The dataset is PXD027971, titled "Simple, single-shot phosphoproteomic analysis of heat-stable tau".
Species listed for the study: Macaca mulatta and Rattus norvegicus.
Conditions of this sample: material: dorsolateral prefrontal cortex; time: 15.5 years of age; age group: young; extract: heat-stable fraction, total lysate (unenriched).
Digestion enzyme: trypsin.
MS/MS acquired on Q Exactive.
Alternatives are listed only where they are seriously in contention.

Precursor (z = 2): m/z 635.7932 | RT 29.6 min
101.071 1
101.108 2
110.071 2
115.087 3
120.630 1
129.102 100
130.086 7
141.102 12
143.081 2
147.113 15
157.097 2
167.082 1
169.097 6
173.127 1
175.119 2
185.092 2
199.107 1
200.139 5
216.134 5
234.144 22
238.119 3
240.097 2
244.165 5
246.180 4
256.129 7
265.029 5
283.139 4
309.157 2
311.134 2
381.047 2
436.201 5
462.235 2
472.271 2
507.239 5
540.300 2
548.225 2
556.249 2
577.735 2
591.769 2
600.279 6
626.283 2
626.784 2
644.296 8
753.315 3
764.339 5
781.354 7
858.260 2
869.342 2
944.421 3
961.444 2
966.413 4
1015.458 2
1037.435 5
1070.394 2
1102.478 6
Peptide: APSAYHHASDSK
Chance of being right: 99%
Monoisotopic mass: 1269.5738 Da
Intensity explained: 79%
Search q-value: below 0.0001
Stretches of unproven order: S9-D10
Annotation: 147.113 = y1+ | 234.144 = y2+ | 436.201 = y4+ | 507.239 = y5+ | 644.296 = y6+ | 781.354 = y7+ | 944.421 = y8+ | 1015.458 = y9+ | 1102.478 = y10+ | 600.279 = y11++ | 169.097 = b2+ | 256.129 = b3+ | 764.339 = b7+ | 1037.435 = b10+ | 129.102 = y1-H2O+ | 130.086 = y1-NH3+ | 216.134 = y2-H2O+ | 626.283 = y6-H2O+ | 591.769 = y11-NH3++ | 238.119 = b3-H2O+ | 309.157 = b4-H2O+ | 141.102 = a2+ | 626.784 = precursor-H2O++ | 157.097 = int PS-CO | 167.082 = int PS-H2O | 185.092 = int PS | 556.249 = int PSAYH | 101.108 = immonium K | 110.071 = immonium H